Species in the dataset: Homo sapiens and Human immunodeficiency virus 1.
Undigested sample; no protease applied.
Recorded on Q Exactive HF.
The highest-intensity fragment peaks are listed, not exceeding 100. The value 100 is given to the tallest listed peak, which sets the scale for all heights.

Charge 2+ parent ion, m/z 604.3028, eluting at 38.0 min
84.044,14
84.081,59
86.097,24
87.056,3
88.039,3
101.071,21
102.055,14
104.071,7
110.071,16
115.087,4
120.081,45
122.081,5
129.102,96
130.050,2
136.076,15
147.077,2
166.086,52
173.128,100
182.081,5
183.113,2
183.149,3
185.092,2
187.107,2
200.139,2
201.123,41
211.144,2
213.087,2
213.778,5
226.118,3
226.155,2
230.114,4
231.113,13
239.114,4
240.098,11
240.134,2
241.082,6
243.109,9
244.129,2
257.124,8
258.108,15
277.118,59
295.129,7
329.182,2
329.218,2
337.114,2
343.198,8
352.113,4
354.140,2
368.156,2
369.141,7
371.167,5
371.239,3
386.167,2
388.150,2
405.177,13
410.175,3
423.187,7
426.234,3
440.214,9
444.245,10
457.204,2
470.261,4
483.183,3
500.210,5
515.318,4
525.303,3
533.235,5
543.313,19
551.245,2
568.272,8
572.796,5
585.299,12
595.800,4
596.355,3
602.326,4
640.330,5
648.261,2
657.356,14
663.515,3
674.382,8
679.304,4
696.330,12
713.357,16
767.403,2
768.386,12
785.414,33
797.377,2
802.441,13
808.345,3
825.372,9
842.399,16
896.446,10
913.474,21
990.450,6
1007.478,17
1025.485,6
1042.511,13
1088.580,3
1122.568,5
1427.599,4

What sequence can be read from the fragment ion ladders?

Neutral mass 1206.591 Da (precursor m/z 604.3028, 2+).

Start at 19.018 (water plus a proton) and follow the y series from the C-terminus:
y1 166.086: +147.068 = F
y2 295.129: +129.043 = E
y3 423.187: +128.058 = Q
y4 551.245: +128.058 = Q
y(n) 1007.478: +456.233 = a stretch that the mass alone does not identify
Whole peptide (MH+) minus the last y ion: 200.12 = maybe L/I + S, or T + V; order not shown

b series, read from the N-terminus, starting from a proton (1.007):
b2 201.123: +200.116 = maybe L/I + S, or T + V; order not shown
b3 329.218: +128.095 = K
b4 444.245: +115.027 = D
b5 543.313: +99.068 = V
b6 657.356: +114.043 = N
b7 785.414: +128.058 = Q
b8 913.474: +128.060 = Q
b9 1042.511: +129.037 = E
Last b -> MH+ - H2O (whole peptide): 147.08 = F

Together the steps give [gap 200.116]KDVNQQEF, with each open stretch written as its mass.

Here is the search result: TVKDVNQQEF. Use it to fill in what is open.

200.116: TV, 200.116 by calculation
Peptide mass: 1206.588 Da (calculated).

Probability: 0.99
Assigned peaks: 84.04 -> immonium E-H2O, 84.08 -> immonium K-NH3, 87.06 -> immonium N, 88.04 -> immonium D, 101.07 -> immonium Q, 102.06 -> immonium E, 120.08 -> immonium F, 166.09 -> y1+, 173.13 -> a2+, 183.11 -> b2-H2O+, 201.12 -> b2+, 230.11 -> int. QE-CO, 240.10 -> int. QE-H2O, 243.11 -> int. NQ, 244.13 -> int. KD, 257.12 -> int. QQ, 258.11 -> int. QE, 277.12 -> y2-H2O+, 295.13 -> y2+, 329.18 -> b6++, 329.22 -> b3+, 343.20 -> int. VKD, 368.16 -> int. QQE-H2O, 371.17 -> int. NQQ, 386.17 -> int. QQE, 405.18 -> y3-H2O+, 423.19 -> y3+, 426.23 -> b4-H2O+, 444.25 -> b4+, 457.20 -> int. DVNQ, 500.21 -> int. NQQE, 515.32 -> a5+, 525.30 -> b5-H2O+, 533.24 -> y4-H2O+, 543.31 -> b5+, 551.25 -> y4+, 640.33 -> b6-NH3+, 648.26 -> y5-NH3+, 657.36 -> b6+, 767.40 -> b7-H2O+, 768.39 -> b7-NH3+, 785.41 -> b7+, 896.45 -> b8-NH3+, 913.47 -> b8+, 990.45 -> y8-NH3+, 1007.48 -> y8+, 1025.49 -> b9-NH3+, 1042.51 -> b9+